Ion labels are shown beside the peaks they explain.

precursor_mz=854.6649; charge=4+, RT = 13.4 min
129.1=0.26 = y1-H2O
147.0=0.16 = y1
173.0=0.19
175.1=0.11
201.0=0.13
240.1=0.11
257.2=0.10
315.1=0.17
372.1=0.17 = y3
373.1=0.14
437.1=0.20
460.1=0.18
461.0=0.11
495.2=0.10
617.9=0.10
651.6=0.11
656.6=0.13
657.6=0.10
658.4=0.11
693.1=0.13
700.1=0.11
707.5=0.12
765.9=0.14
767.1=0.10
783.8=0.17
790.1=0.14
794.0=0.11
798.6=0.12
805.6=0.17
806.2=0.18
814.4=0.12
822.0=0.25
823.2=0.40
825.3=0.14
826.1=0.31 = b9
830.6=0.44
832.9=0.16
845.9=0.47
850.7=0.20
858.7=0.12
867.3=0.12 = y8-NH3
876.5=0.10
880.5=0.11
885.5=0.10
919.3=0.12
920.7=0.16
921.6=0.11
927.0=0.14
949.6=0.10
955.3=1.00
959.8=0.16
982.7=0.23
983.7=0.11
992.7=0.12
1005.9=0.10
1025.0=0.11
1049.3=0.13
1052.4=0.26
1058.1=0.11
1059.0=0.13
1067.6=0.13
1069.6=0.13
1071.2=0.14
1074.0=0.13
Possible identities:
- LTTGPNNAGAQSSSSC(cam)GTSGLPVSAQTALAEQQPK [45%]
- another sequence or form [55%]
Neutral mass: 3414.630 Da

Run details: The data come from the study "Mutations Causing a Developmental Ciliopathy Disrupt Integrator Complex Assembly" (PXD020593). Species in the dataset: Drosophila melanogaster and Homo sapiens. Experimental condition: strain: S2. The protease used was trypsin. The measurements were made on Orbitrap Fusion. Fragment m/z values are accurate only to about 0.5.